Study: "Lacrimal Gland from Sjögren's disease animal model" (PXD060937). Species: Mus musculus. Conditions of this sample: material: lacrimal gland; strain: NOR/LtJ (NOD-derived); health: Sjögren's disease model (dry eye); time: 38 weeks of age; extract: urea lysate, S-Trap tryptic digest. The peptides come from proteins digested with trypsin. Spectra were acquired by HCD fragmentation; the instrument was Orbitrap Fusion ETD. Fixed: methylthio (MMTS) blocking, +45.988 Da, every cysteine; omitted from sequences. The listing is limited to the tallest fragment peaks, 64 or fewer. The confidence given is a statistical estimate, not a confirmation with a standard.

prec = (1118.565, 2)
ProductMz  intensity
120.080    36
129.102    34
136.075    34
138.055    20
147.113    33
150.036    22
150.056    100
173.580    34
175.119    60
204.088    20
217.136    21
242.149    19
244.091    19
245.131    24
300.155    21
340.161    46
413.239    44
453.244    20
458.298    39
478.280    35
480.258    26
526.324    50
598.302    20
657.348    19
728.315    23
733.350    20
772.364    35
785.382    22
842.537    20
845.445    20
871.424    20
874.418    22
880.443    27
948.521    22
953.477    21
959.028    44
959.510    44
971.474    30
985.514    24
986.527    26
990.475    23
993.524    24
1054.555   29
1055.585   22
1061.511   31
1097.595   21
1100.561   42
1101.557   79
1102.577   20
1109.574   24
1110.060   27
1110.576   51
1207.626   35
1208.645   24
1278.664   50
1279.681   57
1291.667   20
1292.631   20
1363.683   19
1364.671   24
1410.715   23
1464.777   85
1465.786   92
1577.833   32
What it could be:
1) GFDPNQISVATLLFEGDREK - high, 90%
Modified residues: none | Molecular formula: C99H154N26O33 | Theoretical neutral mass: 2235.1172 Da | Explained intensity: 24% | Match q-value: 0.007 | Organism: Mus musculus | Stretches of unproven order: G1-Q6, S8-V9, T11-F14, E15-E19
Annotation: 120.08 (immonium F), 129.10 (y1-H2O), 147.11 (y1), 733.35 (y6), 772.36 (b7), 1109.57 (precursor-H2O++), 1110.06 (precursor-NH3++), 1207.63 (y10), 1278.66 (y11), 1464.78 (y13), 1465.79 (y13 13C), 1577.83 (y14)